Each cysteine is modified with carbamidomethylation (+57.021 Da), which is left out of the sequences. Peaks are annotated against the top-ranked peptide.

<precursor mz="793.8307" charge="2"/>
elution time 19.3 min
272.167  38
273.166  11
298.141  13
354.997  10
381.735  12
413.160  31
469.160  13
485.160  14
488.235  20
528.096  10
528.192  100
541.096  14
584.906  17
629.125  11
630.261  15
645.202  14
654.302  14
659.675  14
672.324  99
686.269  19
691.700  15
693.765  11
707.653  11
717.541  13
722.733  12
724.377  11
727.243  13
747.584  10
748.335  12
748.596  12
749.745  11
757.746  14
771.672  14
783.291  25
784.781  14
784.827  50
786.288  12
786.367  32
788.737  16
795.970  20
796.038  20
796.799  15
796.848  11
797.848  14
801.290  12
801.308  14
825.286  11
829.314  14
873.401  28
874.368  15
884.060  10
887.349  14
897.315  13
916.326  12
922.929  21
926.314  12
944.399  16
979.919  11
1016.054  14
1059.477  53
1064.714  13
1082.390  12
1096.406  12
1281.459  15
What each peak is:
528.192,b5
672.324,y6
1059.477,y9
784.827,precursor-H2O(2+)
272.167,y2
786.367,y7
413.160,b4
873.401,y8
783.291,b7-H2O
488.235,y4
801.308,b7
298.141,b3
897.315,b8-H2O
1082.390,b10-NH3
Leading candidate: PEADDWSNPSSEPR, 0.99
Chemical formula: C66H95N19O27
Calculated monoisotopic mass: 1585.6645 Da
Precursor error: -11.1 ppm
Explained intensity: 44%
Bonds covered: 8 of 13
Specificity: one end was not made by the enzyme
Order taken from the database: P1-A3, P9-S10, S11-E12, P13-R14

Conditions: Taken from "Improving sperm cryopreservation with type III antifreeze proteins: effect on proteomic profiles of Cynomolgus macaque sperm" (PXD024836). Conditions of this sample: organism: Macaca fascicularis; material: sperm. Digest: trypsin. The measurements were made on timsTOF Pro.